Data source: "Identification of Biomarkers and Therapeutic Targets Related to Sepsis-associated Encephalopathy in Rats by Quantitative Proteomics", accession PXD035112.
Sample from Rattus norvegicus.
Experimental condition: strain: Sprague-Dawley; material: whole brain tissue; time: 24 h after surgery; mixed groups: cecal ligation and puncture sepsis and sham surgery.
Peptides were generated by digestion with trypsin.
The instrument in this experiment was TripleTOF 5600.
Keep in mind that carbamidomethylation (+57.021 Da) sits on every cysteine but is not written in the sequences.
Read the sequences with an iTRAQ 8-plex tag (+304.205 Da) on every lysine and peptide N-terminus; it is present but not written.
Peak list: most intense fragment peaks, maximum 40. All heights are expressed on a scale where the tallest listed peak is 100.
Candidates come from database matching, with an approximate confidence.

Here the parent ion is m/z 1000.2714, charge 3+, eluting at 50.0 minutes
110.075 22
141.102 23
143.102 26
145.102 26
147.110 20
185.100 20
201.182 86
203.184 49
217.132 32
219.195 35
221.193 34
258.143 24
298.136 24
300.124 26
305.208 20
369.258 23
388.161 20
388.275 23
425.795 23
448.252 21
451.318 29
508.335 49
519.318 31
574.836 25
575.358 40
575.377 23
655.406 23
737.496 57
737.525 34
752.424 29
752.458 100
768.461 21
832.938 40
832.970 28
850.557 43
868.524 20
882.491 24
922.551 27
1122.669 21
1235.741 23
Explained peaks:
mz,ion
451.318,y1
508.335,y2
655.406,y3
752.458,y4
922.551,y6
1122.669,y8
737.525,b1
369.258,b1 2+
425.795,b2 2+
575.358,b5 2+
768.461,b9 2+
832.970,b10 2+
882.491,b11 2+
258.143,SLG internal
Suggested sequence: KLPSDVTEGEVISLGLPFGK
Chance of being right: 0.99
Lower-ranked matches: none in contention
Modified residues: only the fixed ones
Chemical formula: C116[13C]21H228N31[15N]3O39
Bonds covered: 12 of 19
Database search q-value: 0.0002
Precursor neutral mass: 2997.792 Da
Residues the ladder does not order: P3-D5, V6-G9, S13-L14, G15-L16